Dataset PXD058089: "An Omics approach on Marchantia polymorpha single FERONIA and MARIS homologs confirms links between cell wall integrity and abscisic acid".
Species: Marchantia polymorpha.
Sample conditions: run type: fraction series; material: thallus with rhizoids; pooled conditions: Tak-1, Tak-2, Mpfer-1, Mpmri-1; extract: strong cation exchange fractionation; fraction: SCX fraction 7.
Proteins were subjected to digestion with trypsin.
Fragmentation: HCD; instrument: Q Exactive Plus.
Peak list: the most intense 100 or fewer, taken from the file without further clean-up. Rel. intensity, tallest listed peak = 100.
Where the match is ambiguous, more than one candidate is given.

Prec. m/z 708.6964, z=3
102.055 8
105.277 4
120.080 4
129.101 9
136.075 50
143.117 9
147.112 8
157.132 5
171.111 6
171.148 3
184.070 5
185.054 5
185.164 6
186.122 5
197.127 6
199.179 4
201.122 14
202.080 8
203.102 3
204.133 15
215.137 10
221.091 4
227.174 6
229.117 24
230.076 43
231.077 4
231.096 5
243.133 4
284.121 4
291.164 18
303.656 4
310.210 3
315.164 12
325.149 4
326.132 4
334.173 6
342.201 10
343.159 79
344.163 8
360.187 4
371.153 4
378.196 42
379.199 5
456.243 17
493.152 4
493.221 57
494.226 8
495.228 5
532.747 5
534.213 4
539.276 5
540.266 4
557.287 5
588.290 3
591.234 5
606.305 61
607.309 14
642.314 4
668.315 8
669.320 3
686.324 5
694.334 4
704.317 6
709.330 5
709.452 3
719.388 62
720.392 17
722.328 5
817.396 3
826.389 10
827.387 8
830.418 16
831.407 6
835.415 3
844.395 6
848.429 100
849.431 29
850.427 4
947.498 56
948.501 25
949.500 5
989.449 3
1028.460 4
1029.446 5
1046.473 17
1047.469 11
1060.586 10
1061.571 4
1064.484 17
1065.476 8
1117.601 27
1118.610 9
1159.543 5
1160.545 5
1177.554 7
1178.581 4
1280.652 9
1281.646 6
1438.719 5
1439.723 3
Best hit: NDLLTEGTYGLVELLDSSGK (confident, 99%)
Mods: none | Elemental formula: C92H150N22O35 | Calculated monoisotopic mass: 2123.0634 Da | Matched intensity: 89% | Backbone bonds with an ion: 17 of 19 | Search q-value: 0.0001 | Organism: Marchantia polymorpha | Measured neutral mass: 2123.067 Da
Annotated peaks:
102.055	imm. E
129.101	y1-H2O
136.075	imm. Y
143.117	internal-GL-CO
147.112	y1
171.111	internal-GL
186.122	y2-H2O
197.127	internal-LT-H2O
199.179	internal-LL-CO
201.122	internal-DL-CO
202.080	a2
203.102	internal-TE-CO
204.133	y2
215.137	internal-LT
221.091	internal-YG
227.174	internal-LL
229.117	internal-DL
230.076	b2
231.077	b2+i
231.096	internal-TE
243.133	internal-EL
291.164	y3
303.656	y6²⁺
315.164	a3
325.149	b3-H2O
326.132	b3-NH3
334.173	internal-YGL
342.201	internal-DLL
343.159	b3
344.163	b3+i
360.187	y4-H2O
378.196	y4
379.199	y4+i
456.243	b4
493.221	y5
494.226	y5+i
495.228	y5+2i
539.276	b5-H2O
540.266	b5-NH3
557.287	b5
588.290	y6-H2O
606.305	y6
607.309	y6+i
668.315	b6-H2O
669.320	b6-H2O+i
686.324	b6
719.388	y7
720.392	y7+i
826.389	b8-H2O
827.387	b8-H2O+i
830.418	y8-H2O
831.407	y8-NH3
844.395	b8
848.429	y8
849.431	y8+i
850.427	y8+2i
947.498	y9
948.501	y9+i
949.500	y9+2i
989.449	b9-H2O
1046.473	b10-H2O
1047.469	b10-H2O+i
1060.586	y10
1064.484	b10
1117.601	y11
1118.610	y11+i
1177.554	b11
1280.652	y12
1281.646	y12+i
1438.719	y14
1439.723	y14+i